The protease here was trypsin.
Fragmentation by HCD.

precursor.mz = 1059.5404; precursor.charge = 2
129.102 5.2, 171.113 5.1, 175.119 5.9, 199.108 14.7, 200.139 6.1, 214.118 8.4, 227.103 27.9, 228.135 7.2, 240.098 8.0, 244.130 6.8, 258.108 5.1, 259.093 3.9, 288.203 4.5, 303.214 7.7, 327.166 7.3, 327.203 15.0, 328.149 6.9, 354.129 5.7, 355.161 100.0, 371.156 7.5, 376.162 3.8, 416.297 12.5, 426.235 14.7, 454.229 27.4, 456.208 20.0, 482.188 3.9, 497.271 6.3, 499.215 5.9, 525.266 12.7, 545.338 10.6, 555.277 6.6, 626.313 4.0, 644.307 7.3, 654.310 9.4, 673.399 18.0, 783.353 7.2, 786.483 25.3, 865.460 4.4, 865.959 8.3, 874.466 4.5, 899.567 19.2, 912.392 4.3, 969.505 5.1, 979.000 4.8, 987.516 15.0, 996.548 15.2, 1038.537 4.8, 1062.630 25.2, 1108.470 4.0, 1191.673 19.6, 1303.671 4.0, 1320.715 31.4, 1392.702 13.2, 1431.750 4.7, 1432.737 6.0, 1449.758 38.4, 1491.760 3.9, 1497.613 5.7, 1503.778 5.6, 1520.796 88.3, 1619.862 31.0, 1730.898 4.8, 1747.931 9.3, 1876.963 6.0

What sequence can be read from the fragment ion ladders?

With a charge of 2+, the precursor at m/z 1059.5404 amounts to 2117.066 Da as a neutral molecule.

Starting from water plus a proton (19.018), the y series reads from the C-terminus:
y2 303.214: +284.196 = possibly K + R
y3 416.297: +113.083 = L/I
y4 545.338: +129.041 = E
y5 673.399: +128.061 = Q
y6 786.483: +113.084 = L/I
y7 899.567: +113.084 = L/I
y8 1062.630: +163.063 = Y
y9 1191.673: +129.043 = E
y10 1320.715: +129.042 = E
y11 1449.758: +129.043 = E
y12 1520.796: +71.038 = A
y13 1619.862: +99.066 = V
y14 1747.931: +128.069 = Q
y15 1876.963: +129.032 = E
Last y -> MH+ (whole peptide): 241.11 = a gap that this step does not resolve

Start at 1.007 (a proton) and follow the b series from the N-terminus:
b(n) 371.156: +370.149 = a gap that this step does not resolve
b(n) 499.215: +128.059 = Q

Combined: <241.11>EQVAEEEYLLQEL<284.196>. These steps give only the mass of each gap. I and L are not distinguished.

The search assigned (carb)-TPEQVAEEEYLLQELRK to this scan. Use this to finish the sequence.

(carb)-TP weighs 241.106, for the gap of 241.11.
RK weighs 284.196, for the gap of 284.196.
Peptide mass: 2117.064 Da (calculated).

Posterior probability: 99%
Ions assigned:
129.102	y(1)-H2O
171.113	int. VA
199.108	int. PE-CO
200.139	int. QV-CO
214.118	a(2)
227.103	int. PE
228.135	int. QV
240.098	int. EQ-H2O
258.108	int. EQ
259.093	int. EE
303.214	y(2)
355.161	int. PEQ
371.156	b(3)
416.297	y(3)
454.229	int. PEQV
482.188	b(4)-NH3
499.215	b(4)
525.266	int. PEQVA
545.338	y(4)
654.310	int. PEQVAE
673.399	y(5)
786.483	y(6)
865.460	y(14)-H2O++
865.959	y(14)-NH3++
874.466	y(14)++
899.567	y(7)
979.000	y(16)-NH3++
987.516	y(16)++
1062.630	y(8)
1191.673	y(9)
1320.715	y(10)
1431.750	y(11)-H2O
1432.737	y(11)-NH3
1449.758	y(11)
1503.778	y(12)-NH3
1520.796	y(12)
1619.862	y(13)
1730.898	y(14)-NH3
1747.931	y(14)
1876.963	y(15)